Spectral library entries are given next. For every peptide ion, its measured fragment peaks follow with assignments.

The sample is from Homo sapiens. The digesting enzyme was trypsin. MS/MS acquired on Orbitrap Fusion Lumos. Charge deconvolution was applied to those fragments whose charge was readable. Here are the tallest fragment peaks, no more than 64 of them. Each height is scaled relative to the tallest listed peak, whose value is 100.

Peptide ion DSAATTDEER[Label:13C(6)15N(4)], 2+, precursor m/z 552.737
120.081 [1.98]
137.117 [1.73]
155.127 [1.34]
167.093 [3.64]
175.071 [3.90] a(2)
175.119 [3.10]
185.056 [6.38] b(2)-H2O
185.127 [2.43] y(1)
199.144 [2.61]
203.066 [3.54] b(2)
228.098 [1.65]
235.108 [2.51]
242.159 [5.13]
256.094 [16.43] b(3)-H2O
257.161 [1.30]
274.104 [8.32] b(3)
278.125 [1.47]
281.179 [2.88]
312.228 [1.97]
314.170 [2.02] y(2)
345.141 [4.67] b(4)
355.244 [7.56]
399.261 [1.43]
428.178 [1.23] b(5)-H2O
440.178 [1.30]
442.277 [3.20]
442.704 [2.53] y(8)-H2O(2+)
443.210 [4.91] y(3)
457.184 [2.64]
460.288 [1.35]
491.250 [3.41]
535.371 [1.80]
543.326 [10.10]
558.238 [8.00] y(4)
655.340 [1.00]
659.288 [15.89] y(5)
726.320 [1.28]
737.406 [25.66]
742.375 [2.37]
760.336 [37.43] y(6)
813.361 [6.46] y(7)-H2O
825.390 [1.20]
831.373 [27.25] y(7)
866.389 [1.40]
871.414 [1.77]
884.398 [1.64] y(8)-H2O
884.475 [7.76]
894.458 [1.65]
902.410 [12.54] y(8)
958.446 [1.52]
982.490 [4.52]
983.391 [1.71]
999.502 [100.00]
1086.461 [2.71]
ID confidence: confident